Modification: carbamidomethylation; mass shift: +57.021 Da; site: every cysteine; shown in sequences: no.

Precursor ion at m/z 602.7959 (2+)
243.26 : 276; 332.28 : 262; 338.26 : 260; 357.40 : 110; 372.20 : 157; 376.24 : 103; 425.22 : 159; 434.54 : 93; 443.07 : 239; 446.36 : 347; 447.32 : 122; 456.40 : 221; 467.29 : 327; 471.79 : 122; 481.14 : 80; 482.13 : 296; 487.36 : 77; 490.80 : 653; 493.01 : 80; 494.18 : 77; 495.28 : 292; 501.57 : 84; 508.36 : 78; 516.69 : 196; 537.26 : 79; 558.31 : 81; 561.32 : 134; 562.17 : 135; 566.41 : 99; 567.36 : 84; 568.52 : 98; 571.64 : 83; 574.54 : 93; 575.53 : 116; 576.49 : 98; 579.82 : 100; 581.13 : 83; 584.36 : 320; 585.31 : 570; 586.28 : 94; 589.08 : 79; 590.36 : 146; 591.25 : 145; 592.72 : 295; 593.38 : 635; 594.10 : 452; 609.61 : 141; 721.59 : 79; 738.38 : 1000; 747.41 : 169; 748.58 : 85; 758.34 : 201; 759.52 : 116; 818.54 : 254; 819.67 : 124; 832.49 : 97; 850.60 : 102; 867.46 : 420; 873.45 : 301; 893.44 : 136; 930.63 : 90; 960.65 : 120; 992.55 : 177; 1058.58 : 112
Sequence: [Ammonia-loss]-QILEENYGQK (secure, 99%)
Chemical formula: C53H81N13O19
Theoretical neutral mass: 1203.5772 Da
Precursor error: +0.1 ppm
Bond coverage: 6 of 9
Observed mass: 1203.577 Da
Stretches of unproven order: Q1-I2, E5-N6, G8-Q9
Ions assigned: y3 = 332.28, b3 = 338.26, b4 = 467.29, y8^2 = 490.80, y4 = 495.28, p-H2O^2 = 593.38, y6 = 738.38, y7 = 867.46, b7 = 873.45, b9 = 1058.58

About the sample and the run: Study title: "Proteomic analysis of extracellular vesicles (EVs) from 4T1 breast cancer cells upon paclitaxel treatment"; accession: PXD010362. The specimen is from Mus musculus. Experimental condition: strain: 4T1; material: extracellular vesicles; treatment: vehicle (cremophor); time: 72 h; medium: EV-depleted medium with 5% FBS. Measurements were performed with LTQ Orbitrap Elite as the instrument. MS2 resolution: low (0.5 m/z tolerance).